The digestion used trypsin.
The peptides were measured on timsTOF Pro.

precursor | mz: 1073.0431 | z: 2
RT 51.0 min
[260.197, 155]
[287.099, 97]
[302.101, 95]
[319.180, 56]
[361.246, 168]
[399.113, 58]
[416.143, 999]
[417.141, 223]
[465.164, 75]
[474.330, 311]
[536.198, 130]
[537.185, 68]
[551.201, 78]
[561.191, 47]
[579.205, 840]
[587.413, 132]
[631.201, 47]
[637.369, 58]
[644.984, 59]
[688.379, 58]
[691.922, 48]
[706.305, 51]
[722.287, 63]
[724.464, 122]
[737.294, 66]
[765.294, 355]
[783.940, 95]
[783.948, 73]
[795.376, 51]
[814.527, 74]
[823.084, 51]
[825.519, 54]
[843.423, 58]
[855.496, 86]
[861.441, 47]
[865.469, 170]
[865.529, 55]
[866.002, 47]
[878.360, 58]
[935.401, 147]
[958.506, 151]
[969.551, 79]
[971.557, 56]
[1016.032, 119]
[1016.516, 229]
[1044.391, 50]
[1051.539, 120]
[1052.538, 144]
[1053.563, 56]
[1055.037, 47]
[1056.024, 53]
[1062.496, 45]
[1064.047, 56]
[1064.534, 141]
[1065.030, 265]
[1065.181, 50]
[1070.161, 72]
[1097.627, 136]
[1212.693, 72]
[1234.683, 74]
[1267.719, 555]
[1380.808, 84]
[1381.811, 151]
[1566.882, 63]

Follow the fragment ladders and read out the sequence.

The precursor is at m/z 1073.0431, its charge is 2+, and its neutral mass is 2144.072 Da.

Start at 19.018 (water plus a proton) and follow the y series from the C-terminus:
y2 260.197: +241.179 = a gap, perhaps K + L/I
y3 361.246: +101.049 = T
y4 474.330: +113.084 = L/I
y5 587.413: +113.083 = L/I
y6 724.464: +137.051 = H
y7 855.496: +131.032 = M
y8 969.551: +114.055 = N
y9 1097.627: +128.076 = Q
y11 1267.719: +170.092 = a gap, perhaps A + V, or G + L/I
y12 1380.808: +113.089 = L/I
y13 1566.882: +186.074 = W
Beyond the last y ion, up to the whole peptide (MH+): 578.20 = a gap, left open

b ions: N-terminus first, starting mass one proton (1.007):
b? 287.099: +286.092 = a gap, left open
b? 416.143: +129.044 = E
b? 579.205: +163.062 = Y
b? 765.294: +186.089 = W
b? 878.360: +113.066 = L/I

These singly charged ions give only part of the sequence: [gap 286.092]EYWL[gap 170.092]QNMHLLT[gap 241.179]. L stands for leucine or isoleucine, which have the same mass.

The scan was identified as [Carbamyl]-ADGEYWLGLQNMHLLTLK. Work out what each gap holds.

286.092 Da is [Carbamyl]-ADG, whose residues add up to 286.091.
170.092 Da is GL, whose residues add up to 170.106.
241.179 Da is LK, whose residues add up to 241.179.
Its calculated mass is 2144.072 Da, and the precursor gives 2144.072.

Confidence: 90%
Peak labels: y2 at 260.20 | b3 at 287.10 | internal-DGE at 302.10 | y3 at 361.25 | b4 at 416.14 | internal-DGEY at 465.16 | y4 at 474.33 | b5-H2O at 561.19 | b5 at 579.21 | y5 at 587.41 | y6 at 724.46 | a6 at 737.29 | b6 at 765.29 | y13++ at 783.95 | y7 at 855.50 | y14++ at 865.47 | b7 at 878.36 | b8 at 935.40 | y16++ at 958.51 | y8 at 969.55 | y17++ at 1016.03 | prec-H2O++ at 1064.05 | prec-NH3++ at 1064.53 | prec-NH3++ M+1 at 1065.03 | y9 at 1097.63 | y11 at 1267.72 | y12 at 1380.81 | y13 at 1566.88